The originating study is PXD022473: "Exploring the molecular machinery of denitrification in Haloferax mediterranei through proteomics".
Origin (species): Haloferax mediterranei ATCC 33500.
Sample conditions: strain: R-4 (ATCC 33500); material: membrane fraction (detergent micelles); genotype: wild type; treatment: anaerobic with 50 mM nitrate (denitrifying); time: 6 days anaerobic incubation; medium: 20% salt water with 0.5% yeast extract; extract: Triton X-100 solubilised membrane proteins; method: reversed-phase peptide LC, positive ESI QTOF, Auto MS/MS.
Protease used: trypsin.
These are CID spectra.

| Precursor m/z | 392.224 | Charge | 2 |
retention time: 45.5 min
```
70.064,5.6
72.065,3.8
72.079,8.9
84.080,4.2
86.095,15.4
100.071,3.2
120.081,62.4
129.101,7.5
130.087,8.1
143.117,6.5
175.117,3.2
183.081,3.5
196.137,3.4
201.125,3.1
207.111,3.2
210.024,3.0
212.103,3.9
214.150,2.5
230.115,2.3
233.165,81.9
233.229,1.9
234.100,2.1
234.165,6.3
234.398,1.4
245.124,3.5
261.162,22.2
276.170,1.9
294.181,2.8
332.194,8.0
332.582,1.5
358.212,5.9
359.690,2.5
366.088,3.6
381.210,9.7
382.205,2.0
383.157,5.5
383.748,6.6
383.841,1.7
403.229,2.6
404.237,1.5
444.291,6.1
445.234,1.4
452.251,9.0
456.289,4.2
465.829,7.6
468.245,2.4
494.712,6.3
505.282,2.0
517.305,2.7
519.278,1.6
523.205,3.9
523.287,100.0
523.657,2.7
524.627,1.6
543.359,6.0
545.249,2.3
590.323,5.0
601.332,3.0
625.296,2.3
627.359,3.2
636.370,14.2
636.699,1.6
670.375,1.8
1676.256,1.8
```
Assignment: FIAASFK
Confidence: 0.99
Molecular formula: C39H58N8O9
Calculated monoisotopic mass: 782.4327 Da
Backbone bonds with an ion: 5 of 6
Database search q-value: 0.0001
Protein: Phosphate-specific transport system accessory protein PhoU (phoU2, I3R763)
Location: 80-86
Protein's organism: Haloferax mediterranei
Neutral mass: 782.433 Da
Fragment matches:
294.181,y2
381.210,y3
452.251,y4
523.287,y5
636.370,y6
261.162,b2
332.194,b3
403.229,b4
129.101,y1-H2O
130.087,y1-NH3
276.170,y2-H2O
505.282,y5-H2O
233.165,a2
212.103,AAS-H2O internal
230.115,AAS internal
84.080,K-NH3 immonium
86.095,L/I immonium
120.081,F immonium